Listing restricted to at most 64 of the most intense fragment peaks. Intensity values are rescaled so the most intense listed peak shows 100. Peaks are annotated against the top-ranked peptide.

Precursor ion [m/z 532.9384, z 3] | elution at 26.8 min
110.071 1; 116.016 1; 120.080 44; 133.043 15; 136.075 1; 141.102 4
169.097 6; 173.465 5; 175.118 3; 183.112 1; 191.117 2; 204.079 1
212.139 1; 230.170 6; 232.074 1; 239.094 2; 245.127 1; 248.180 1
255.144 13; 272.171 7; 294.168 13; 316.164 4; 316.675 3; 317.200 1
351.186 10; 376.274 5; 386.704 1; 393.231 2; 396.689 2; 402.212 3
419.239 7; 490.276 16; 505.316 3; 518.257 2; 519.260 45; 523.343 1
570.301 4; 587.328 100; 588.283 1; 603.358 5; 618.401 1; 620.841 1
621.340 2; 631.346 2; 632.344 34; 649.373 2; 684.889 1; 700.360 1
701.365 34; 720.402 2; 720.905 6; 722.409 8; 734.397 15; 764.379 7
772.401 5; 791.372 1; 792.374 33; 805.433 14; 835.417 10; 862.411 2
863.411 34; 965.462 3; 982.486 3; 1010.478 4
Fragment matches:
m/z 175.118: y1
m/z 272.171: y2
m/z 419.239: y3
m/z 490.276: y4
m/z 587.328: y5
m/z 294.168: y5(2+)
m/z 734.397: y6
m/z 805.433: y7
m/z 965.462: y8
m/z 317.200: b1
m/z 519.260: b3
m/z 632.344: b4
m/z 792.374: b5
m/z 863.411: b6
m/z 1010.478: b7
m/z 255.144: y2-NH3
m/z 402.212: y3-NH3
m/z 570.301: y5-NH3
m/z 588.283: y10-H2O(2+)
m/z 764.379: a5
m/z 835.417: a6
m/z 982.486: a7
m/z 141.102: internal PA-CO
m/z 169.097: internal PA
m/z 204.079: internal C(+57.02)A-CO
m/z 232.074: internal C(+57.02)A
m/z 245.127: internal FP
m/z 316.164: internal AFP
m/z 120.080: imm(F)
m/z 133.043: imm(C(cam))
m/z 230.170: tag ion
Assignment: (+229.16)-SSDLC(+57.02)AFPAFPR (0.99)
Modifications: a TMT 6/10/11-plex tag on the N-terminus and carbamidomethylation on C5
Elemental formula: C69[13C]4H110N17[15N]O20S
Monoisotopic mass: 1595.7969 Da
Bond coverage: 10 of 11
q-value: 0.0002
Taxon: Chaetomium thermophilum
Observed mass: 1595.793 Da
Residues whose order the peaks leave open: S2-D3

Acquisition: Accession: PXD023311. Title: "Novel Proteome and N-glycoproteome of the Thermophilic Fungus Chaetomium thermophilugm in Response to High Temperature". The sample derives from Thermochaetoides thermophila. Cleavage enzyme: trypsin. Data were collected with HCD fragmentation on Q Exactive Plus.